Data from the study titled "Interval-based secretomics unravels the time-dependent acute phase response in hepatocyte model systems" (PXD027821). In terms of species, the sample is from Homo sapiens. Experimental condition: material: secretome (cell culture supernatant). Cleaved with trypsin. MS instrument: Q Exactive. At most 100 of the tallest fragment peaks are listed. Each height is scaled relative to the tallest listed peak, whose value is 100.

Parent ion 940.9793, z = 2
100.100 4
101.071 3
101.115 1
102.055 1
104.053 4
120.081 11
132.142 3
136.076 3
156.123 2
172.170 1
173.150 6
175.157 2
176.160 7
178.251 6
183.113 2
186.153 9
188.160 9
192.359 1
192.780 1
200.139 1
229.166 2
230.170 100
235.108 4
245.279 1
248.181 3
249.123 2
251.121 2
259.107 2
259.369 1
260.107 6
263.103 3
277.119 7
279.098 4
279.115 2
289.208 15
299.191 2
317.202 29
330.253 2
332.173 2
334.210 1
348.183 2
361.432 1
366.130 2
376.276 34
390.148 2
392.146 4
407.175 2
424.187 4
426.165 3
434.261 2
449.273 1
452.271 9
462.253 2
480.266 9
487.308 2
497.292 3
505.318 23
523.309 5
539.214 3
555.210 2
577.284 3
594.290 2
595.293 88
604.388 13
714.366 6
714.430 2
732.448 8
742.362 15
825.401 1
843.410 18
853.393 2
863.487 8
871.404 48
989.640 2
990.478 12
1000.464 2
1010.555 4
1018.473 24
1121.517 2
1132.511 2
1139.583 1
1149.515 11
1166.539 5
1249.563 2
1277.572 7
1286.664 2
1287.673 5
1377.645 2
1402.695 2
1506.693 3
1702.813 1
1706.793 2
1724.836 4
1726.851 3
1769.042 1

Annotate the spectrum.
376.276 (y1); 505.318 (y2); 604.388 (y3); 732.448 (y4); 863.487 (y5); 1010.555 (y6); 1286.664 (y8); 317.202 (b1); 480.266 (b2); 595.293 (b3); 742.362 (b4); 871.404 (b5); 1018.473 (b6); 1149.515 (b7); 1277.572 (b8); 487.308 (y2-H2O); 714.430 (y4-H2O); 462.253 (b2-H2O); 577.284 (b3-H2O); 853.393 (b5-H2O); 1000.464 (b6-H2O); 289.208 (a1); 452.271 (a2); 714.366 (a4); 843.410 (a5); 990.478 (a6); 1121.517 (a7); 235.108 (int DF-CO); 249.123 (int FE-CO); 251.121 (int FM-CO); 259.107 (int FE-H2O); 260.107 (int MQ); 263.103 (int DF); 277.119 (int FE); 279.098 (int YD); 279.115 (int FM); 392.146 (int DFE); 407.175 (int FMQ); 424.187 (int FEF); 426.165 (int YDF); 539.214 (int DFEF); 555.210 (int YDFE); 101.071 (immonium Q); 102.055 (immonium E); 104.053 (immonium M); 120.081 (immonium F); 136.076 (immonium Y); 230.170 (tag ion)

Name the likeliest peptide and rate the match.
#1 [TMT6plex]-SYDFEFMQVEK[TMT6plex]	0.99

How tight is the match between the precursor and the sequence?
The expected m/z is 940.9789, making the error +0.5 ppm.

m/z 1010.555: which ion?
m/z 1010.555 is y6: the last 6 residues (FMQVEK), charge 1+.